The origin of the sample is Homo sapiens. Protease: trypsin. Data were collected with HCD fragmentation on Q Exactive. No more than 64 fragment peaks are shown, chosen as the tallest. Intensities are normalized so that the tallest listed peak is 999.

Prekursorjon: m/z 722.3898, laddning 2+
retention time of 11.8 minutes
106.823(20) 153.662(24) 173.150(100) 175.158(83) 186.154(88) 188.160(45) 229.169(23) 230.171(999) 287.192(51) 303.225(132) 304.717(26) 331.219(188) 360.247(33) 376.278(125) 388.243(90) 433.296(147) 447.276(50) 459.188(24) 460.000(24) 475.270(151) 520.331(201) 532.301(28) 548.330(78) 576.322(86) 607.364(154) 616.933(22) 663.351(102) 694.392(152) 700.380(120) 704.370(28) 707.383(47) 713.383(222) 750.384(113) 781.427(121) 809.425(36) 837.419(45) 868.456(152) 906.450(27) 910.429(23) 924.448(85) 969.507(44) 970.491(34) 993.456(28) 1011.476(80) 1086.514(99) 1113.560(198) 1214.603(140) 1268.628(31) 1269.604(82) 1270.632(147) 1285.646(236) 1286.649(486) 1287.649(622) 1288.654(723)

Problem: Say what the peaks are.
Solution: 230.171 = whole tag, 303.225 = a1, 331.219 = b1, 360.247 = a2, 376.278 = y1, 388.243 = b2, 433.296 = y2, 447.276 = a3, 475.270 = b3, 520.331 = y3, 576.322 = b4, 607.364 = y4, 663.351 = b5, 694.392 = y5, 713.383 = precursor-H2O 2+, 750.384 = b6, 781.427 = y6, 809.425 = a7, 837.419 = b7, 868.456 = y7, 906.450 = b8-H2O, 924.448 = b8, 969.507 = y8, 993.456 = b9-H2O, 1011.476 = b9, 1113.560 = y10

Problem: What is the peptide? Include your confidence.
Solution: (tmt)-TGSTSSSSSGK(tmt) (very high, 99%)

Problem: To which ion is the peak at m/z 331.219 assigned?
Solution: What appears at m/z 331.219 is b1, namely the first residue (T), charge 1+.

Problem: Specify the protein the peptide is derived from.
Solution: Echinoderm microtubule-associated protein-like 1 (EML1, O00423), residues 158 to 168.

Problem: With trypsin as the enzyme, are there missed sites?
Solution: None were missed.

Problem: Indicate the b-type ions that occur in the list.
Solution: b1, b2, b3, b4, b5, b6, b7, b8 and b9.